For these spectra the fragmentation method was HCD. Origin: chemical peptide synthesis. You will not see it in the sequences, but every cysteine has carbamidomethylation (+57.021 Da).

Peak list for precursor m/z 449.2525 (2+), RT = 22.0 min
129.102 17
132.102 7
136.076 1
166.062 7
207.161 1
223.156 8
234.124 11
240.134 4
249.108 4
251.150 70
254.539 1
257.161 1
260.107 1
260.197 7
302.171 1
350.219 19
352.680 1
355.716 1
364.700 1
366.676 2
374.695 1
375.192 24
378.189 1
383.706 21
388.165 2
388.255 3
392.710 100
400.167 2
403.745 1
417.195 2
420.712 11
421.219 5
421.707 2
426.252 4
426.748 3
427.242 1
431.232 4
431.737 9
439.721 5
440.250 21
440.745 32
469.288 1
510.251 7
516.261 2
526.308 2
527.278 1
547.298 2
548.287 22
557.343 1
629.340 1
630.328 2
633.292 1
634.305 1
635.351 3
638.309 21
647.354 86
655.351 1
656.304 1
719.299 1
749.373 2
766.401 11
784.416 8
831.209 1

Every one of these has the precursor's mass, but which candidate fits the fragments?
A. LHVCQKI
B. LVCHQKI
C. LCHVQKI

Chosen: A (LHVCQKI). Matched b and y ions by option: 13 for A, 9 for B and 9 for C.

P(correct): 99%
Interpreted peaks: 132.102 = y1, 260.197 = y2, 388.255 = y3, 548.287 = y4, 647.354 = y5, 784.416 = y6, 392.710 = y6^2, 251.150 = b2, 350.219 = b3, 510.251 = b4, 638.309 = b5, 766.401 = b6, 383.706 = b6^2, 630.328 = y5-NH3, 749.373 = b6-NH3, 374.695 = b6-H2O^2, 375.192 = b6-NH3^2, 223.156 = a2, 440.250 = parent-H2O^2, 257.161 = internal-QK, 260.107 = internal-VC, 388.165 = internal-VCQ, 417.195 = internal-CQK, 516.261 = internal-VCQK